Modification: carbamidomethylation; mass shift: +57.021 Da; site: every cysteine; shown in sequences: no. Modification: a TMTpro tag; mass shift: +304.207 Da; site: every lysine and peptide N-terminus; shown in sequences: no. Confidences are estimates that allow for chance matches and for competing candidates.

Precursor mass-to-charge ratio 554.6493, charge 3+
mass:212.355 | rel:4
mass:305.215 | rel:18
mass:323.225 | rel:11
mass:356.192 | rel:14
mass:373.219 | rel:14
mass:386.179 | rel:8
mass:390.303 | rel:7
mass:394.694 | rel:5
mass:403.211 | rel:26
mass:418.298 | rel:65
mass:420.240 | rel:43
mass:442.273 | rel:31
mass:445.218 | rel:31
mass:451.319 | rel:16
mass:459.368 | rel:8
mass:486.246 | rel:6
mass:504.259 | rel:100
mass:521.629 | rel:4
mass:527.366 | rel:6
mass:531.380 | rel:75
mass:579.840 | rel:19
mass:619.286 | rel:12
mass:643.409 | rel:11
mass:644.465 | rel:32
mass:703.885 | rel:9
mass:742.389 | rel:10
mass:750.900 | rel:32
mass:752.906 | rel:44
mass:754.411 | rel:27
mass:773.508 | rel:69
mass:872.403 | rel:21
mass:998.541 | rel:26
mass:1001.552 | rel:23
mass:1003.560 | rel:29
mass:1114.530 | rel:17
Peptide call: LIIENRDMPRT (secure)
Elemental formula: C65[13C]7H125N19[15N]2O21S; Theoretical neutral mass: 1660.9255 Da; Bonds covered: 7 of 10; Species: Homo sapiens; Residues the ladder does not order: N5-R6, P9-T11
Interpreted peaks:
504.259,y4
531.380,b2
773.508,b4
418.298,b1
644.465,b3
445.218,y7(2+)
872.403,y7-NH3
579.840,b7(2+)
305.215,tag ion
1114.530,y9-NH3
373.219,y3
356.192,y3-NH3
619.286,y5
386.179,internal-NRD
390.303,a1
486.246,y4-H2O

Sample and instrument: Species: Homo sapiens. Digestion of the proteins employed trypsin. Instrument of acquisition: Q Exactive.